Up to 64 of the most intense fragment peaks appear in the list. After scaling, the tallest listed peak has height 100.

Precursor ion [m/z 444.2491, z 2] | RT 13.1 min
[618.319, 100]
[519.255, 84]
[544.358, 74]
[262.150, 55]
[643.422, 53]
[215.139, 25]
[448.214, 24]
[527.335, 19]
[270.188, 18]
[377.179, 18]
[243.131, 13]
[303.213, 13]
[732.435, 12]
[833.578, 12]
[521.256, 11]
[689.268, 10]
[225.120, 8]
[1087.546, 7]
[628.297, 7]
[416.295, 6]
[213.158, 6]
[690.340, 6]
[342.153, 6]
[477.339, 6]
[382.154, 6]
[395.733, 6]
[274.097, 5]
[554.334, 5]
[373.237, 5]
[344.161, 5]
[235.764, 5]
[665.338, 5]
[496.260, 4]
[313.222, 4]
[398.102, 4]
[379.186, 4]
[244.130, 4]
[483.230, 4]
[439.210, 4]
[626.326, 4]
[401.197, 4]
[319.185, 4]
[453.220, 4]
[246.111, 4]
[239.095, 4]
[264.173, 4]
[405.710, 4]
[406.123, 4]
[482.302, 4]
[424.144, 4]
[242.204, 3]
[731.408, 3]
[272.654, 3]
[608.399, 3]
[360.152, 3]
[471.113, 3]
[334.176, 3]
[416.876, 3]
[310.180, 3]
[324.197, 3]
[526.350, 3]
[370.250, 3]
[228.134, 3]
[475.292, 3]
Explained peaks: 262.150: y2 +SR | 377.179: y3 +D | 448.214: y4 +A | 519.255: y5 +A | 618.319: y6 +V | 731.408: y7 +I | 360.152: y3-NH3
Match: GVIVAADSR
Match probability: 99%
Molecular formula: C37H66N12O13; Precursor mass error: -4.0 ppm; Intensity explained: 38%; Backbone bonds with an ion: 6 of 8

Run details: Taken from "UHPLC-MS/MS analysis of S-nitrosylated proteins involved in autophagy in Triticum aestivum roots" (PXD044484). The sample was prepared from Triticum aestivum. The study examines protein S-nitrosylation in wheat roots during induced autophagy. Roots were incubated in water (control), antimycin A, potassium nitrite or S-nitrosoglutathione, and gel bands reacting with anti-S-nitrosocysteine antibodies were cut and identified by bottom-up proteomics. Recorded for this sample: strain: Kazanskaya Yubileinaya; material: root tips; extract: water-soluble proteins, in-gel trypsin digest of excised gel band. Protease: trypsin. Which instrument? timsTOF Pro 2.